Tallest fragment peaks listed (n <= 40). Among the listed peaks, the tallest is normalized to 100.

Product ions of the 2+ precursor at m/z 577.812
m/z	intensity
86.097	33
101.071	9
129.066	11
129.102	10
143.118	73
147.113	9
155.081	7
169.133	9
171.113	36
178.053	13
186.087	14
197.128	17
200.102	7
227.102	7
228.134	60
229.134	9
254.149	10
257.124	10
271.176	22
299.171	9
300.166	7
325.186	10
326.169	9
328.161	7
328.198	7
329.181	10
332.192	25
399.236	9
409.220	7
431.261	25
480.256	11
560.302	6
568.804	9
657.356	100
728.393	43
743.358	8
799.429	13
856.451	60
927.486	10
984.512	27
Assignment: GLGAGAAPEVGQK
How sure: 0.99
Formula: C49H83N15O17
Calculated monoisotopic mass: 1153.6091 Da
Explained intensity: 85%
Bond coverage: 10 of 12
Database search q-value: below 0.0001
Protein match: Cell division protein FtsZ (ftsZ, A0A9R0NVP3)
Organism: Amycolatopsis mediterranei
Precursor neutral mass: 1153.609 Da
Residues the ladder does not order: G1-L2, G11-Q12
Peak assignments: 86.097 -> Imm-L/I, 101.071 -> Imm-Q, 129.066 -> int(GA), 129.102 -> y1-18, 143.118 -> a2, 147.113 -> y1, 171.113 -> b2, 186.087 -> int(GQ), 200.102 -> int(AGA), 227.102 -> int(PE), 228.134 -> b3, 257.124 -> int(GAGA), 271.176 -> a4, 299.171 -> b4, 326.169 -> int(PEV), 329.181 -> y6^2+, 332.192 -> y3, 409.220 -> b6-18, 431.261 -> y4, 480.256 -> b7-18, 560.302 -> y5, 568.804 -> parent-18^2+, 657.356 -> y6, 728.393 -> y7, 799.429 -> y8, 856.451 -> y9, 927.486 -> y10, 984.512 -> y11

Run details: Species sampled: Amycolatopsis mediterranei S699. Recorded for this sample: material: cells. For digestion, trypsin was used. Source instrument: Q Exactive.